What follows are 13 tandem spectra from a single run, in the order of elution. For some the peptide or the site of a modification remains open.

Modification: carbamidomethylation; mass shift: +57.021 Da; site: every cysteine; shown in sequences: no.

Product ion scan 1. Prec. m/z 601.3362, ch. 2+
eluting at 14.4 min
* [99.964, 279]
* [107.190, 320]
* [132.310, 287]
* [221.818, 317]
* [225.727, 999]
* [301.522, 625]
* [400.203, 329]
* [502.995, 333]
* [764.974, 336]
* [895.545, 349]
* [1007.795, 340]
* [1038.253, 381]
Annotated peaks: no ion series assigned
Top hit: no confident match

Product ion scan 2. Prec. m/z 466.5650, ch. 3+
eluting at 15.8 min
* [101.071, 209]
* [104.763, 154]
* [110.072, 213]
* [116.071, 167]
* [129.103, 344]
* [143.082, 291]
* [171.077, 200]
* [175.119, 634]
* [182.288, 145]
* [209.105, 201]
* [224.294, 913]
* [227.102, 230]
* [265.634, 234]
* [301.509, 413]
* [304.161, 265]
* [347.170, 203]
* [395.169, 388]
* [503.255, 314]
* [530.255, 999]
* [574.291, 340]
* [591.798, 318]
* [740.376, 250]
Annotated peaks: no ion series assigned
Top hit: unidentified

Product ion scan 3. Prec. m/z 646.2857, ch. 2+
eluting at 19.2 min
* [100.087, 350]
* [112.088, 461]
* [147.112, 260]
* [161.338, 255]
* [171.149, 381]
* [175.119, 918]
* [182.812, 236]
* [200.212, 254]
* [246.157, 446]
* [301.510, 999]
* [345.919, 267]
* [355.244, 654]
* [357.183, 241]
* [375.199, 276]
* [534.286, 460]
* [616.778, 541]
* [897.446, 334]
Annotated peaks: no ion series assigned
Top hit: not identified

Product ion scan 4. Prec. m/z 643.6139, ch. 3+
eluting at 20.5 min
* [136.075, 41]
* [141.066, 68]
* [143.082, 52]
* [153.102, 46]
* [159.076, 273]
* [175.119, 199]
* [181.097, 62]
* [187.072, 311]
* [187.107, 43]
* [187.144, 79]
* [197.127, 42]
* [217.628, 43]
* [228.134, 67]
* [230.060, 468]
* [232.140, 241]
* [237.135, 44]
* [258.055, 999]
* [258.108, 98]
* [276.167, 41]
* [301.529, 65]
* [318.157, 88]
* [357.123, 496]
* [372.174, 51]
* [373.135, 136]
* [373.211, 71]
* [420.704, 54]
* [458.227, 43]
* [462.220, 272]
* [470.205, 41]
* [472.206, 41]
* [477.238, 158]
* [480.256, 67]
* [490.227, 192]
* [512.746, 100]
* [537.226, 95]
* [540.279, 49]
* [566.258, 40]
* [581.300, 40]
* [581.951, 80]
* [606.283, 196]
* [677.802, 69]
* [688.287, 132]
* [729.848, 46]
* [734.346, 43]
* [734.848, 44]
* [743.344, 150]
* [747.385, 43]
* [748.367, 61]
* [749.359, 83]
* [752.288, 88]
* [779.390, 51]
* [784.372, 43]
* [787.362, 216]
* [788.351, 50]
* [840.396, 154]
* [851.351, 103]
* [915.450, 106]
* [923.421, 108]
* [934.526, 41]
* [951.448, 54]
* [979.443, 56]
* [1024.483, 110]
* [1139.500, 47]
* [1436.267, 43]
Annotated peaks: no ion series assigned
Top hit: no peptide assigned
Several fragments fit a peptide of similar m/z: DAADVKDVHKVM(+15.99)DEEGR [z=3] - 175.12 = y1, 187.07 = b2, 232.14 = y2, 258.11 = b3, 373.14 = b4, 472.21 = b5, 490.23 = y4, 752.29 = y6, 851.35 = y7, 951.45 = b9

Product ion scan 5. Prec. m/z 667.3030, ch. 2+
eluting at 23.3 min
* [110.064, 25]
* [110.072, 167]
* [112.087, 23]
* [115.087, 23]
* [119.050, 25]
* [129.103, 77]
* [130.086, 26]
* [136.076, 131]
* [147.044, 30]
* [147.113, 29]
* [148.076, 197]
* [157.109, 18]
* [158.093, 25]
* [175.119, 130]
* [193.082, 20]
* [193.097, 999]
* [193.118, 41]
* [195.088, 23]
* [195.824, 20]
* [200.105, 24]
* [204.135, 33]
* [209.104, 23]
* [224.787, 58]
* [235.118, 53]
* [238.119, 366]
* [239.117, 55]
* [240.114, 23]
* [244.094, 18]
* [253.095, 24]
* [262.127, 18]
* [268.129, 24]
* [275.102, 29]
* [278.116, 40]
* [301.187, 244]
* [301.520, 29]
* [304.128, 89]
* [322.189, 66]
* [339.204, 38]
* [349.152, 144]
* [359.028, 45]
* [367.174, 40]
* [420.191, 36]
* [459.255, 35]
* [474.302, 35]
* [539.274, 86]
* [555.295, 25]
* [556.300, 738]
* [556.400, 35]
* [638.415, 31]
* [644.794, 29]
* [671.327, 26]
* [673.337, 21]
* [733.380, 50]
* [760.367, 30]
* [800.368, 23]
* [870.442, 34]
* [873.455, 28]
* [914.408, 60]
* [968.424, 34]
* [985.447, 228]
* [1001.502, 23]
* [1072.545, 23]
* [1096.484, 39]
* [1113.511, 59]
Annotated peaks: no ion series assigned
Top hit: no confident match

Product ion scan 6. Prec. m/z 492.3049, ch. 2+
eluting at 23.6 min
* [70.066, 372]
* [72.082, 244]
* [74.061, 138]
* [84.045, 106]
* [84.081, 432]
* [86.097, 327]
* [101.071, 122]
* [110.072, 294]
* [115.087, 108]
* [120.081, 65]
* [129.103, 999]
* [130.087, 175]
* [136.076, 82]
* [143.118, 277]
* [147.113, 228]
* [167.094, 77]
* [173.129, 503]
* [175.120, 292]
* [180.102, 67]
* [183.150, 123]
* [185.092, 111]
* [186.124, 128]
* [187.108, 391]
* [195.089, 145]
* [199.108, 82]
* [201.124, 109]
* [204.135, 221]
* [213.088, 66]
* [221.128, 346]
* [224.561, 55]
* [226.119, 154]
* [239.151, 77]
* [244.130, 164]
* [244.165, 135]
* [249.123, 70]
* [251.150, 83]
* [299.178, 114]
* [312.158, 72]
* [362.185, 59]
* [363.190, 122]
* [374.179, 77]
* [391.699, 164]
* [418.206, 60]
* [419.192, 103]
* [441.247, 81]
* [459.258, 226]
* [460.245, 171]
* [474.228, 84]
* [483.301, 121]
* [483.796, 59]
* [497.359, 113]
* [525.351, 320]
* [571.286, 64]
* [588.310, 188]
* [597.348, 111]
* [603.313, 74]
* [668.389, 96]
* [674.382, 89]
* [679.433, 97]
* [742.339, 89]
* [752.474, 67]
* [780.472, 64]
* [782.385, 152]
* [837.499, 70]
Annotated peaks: no ion series assigned
Top hit: no reliable match

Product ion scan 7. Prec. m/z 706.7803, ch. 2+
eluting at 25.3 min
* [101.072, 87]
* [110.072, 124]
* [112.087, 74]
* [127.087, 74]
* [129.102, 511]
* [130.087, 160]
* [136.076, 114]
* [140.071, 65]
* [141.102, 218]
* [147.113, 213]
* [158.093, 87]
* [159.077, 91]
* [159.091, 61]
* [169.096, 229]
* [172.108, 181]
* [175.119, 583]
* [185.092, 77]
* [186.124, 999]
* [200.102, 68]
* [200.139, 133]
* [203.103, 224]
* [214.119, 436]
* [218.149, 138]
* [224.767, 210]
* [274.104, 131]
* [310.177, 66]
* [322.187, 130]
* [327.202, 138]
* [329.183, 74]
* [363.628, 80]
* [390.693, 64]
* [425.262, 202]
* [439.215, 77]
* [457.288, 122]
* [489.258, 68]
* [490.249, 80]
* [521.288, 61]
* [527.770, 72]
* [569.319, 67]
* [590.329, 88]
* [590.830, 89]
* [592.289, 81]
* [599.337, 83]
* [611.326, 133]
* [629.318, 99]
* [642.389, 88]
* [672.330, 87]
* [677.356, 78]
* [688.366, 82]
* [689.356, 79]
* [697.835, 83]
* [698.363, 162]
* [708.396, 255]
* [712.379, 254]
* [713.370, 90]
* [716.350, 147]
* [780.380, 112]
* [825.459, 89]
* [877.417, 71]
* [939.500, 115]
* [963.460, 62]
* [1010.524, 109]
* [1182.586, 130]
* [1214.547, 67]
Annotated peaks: no ion series assigned
Top hit: no reliable match

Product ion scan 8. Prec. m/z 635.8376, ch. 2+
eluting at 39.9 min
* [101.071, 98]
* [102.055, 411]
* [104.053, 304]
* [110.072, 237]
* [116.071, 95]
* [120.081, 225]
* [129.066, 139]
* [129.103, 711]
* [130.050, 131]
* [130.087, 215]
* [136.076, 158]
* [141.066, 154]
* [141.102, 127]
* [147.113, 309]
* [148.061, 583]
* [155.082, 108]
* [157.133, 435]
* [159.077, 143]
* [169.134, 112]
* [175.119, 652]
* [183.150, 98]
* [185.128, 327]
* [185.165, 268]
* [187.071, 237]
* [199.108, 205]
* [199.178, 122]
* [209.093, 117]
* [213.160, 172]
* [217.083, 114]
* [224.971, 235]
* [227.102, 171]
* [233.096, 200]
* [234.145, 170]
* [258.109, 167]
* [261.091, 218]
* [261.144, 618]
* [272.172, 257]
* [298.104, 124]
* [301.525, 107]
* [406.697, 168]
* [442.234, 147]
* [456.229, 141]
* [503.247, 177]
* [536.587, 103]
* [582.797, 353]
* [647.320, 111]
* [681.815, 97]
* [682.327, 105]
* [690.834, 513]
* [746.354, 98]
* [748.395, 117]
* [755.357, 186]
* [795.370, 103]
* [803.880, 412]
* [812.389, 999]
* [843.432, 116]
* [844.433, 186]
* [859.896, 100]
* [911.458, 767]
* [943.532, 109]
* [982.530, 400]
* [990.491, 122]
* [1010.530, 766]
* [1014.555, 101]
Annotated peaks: no ion series assigned
Top hit: not identified

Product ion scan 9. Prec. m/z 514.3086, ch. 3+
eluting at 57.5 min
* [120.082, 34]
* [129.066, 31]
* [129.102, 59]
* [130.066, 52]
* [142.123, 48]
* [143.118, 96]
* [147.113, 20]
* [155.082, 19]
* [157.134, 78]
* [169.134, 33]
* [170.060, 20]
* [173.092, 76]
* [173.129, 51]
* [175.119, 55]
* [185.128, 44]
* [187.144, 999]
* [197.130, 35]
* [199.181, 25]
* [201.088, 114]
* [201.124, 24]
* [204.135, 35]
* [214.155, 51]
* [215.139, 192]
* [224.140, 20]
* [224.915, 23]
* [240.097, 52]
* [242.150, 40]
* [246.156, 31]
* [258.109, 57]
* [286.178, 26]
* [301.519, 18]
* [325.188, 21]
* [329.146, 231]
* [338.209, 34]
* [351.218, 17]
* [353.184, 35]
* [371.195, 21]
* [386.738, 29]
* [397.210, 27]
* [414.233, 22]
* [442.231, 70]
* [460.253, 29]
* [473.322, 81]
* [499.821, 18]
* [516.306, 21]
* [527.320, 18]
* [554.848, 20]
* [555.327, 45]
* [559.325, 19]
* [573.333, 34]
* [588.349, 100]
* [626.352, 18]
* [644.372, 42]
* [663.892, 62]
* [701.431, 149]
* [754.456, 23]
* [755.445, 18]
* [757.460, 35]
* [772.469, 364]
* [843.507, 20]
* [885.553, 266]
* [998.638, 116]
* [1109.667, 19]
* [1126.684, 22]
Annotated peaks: no ion series assigned
Top hit: not identified

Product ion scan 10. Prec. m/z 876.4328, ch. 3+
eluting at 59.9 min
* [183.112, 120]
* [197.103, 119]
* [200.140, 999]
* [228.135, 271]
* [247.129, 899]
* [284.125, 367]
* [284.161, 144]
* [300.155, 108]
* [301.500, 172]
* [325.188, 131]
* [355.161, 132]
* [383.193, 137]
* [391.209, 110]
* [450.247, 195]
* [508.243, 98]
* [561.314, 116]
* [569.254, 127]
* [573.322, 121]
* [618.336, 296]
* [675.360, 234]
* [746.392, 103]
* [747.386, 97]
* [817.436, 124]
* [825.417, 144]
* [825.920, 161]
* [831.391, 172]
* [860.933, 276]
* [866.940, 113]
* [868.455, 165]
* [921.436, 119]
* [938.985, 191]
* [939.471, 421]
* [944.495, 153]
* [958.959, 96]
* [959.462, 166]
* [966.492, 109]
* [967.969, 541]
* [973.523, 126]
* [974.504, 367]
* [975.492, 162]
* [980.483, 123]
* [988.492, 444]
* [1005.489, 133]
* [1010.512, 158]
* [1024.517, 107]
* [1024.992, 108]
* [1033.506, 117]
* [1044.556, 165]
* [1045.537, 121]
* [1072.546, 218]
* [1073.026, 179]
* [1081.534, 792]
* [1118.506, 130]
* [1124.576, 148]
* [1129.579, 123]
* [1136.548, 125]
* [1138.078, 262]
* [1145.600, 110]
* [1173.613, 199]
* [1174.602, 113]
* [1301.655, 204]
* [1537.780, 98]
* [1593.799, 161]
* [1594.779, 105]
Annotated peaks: no ion series assigned
Top hit: unidentified

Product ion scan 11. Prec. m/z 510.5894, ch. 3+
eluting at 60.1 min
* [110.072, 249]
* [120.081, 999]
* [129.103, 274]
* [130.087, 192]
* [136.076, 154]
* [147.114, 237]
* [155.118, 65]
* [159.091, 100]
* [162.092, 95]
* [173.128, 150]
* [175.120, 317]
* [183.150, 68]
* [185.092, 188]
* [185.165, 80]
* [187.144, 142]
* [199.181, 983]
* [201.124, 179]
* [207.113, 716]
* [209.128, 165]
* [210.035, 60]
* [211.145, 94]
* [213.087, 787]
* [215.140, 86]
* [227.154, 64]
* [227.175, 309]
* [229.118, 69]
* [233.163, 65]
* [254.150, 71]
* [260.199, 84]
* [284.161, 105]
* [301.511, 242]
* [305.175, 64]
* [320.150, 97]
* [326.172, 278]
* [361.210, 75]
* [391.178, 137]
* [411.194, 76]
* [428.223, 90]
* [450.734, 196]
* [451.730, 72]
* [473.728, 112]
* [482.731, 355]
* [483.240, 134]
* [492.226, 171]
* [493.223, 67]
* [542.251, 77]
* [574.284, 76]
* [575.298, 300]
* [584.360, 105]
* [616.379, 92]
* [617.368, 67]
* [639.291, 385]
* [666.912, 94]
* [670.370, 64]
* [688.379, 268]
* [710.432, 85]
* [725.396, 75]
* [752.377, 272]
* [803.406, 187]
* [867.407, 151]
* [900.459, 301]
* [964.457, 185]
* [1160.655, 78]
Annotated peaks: no ion series assigned
Top hit: no reliable match

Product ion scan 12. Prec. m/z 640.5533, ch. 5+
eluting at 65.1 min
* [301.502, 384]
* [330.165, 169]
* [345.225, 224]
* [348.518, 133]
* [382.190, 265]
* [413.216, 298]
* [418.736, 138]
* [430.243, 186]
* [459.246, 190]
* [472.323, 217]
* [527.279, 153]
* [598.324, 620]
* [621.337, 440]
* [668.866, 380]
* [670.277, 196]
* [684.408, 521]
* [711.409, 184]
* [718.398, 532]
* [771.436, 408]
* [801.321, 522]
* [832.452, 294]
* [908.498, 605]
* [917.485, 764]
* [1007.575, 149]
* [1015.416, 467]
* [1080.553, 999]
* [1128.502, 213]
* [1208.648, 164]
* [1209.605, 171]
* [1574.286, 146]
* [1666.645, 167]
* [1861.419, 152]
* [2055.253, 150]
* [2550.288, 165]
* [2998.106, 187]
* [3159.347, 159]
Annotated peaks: no ion series assigned
Top hit: unknown

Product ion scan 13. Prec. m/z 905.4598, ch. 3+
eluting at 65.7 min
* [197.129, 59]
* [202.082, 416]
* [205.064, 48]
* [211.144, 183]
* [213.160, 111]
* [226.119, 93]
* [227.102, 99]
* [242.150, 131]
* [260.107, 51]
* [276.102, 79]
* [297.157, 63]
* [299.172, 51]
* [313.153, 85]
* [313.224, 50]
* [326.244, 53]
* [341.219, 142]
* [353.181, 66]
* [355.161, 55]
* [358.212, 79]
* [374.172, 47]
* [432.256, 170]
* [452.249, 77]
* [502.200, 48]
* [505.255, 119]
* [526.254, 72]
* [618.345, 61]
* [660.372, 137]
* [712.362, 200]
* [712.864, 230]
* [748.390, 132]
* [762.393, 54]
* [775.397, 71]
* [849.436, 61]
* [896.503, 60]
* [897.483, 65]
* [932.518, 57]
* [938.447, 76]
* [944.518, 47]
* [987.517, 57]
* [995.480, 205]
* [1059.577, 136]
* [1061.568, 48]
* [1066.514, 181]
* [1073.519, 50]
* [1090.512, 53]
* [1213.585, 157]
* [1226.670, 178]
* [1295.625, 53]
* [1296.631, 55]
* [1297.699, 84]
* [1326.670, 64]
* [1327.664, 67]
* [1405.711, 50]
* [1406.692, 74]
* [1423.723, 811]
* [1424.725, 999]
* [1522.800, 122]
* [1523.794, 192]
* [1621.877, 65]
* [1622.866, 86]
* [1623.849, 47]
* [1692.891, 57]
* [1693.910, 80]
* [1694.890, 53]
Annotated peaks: no ion series assigned
Top hit: no reliable match

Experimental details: Taxon: Streptomyces peucetius subsp. caesius. The enzyme used for digestion was trypsin. The spectra come from Q Exactive HF, and fragmentation was by HCD.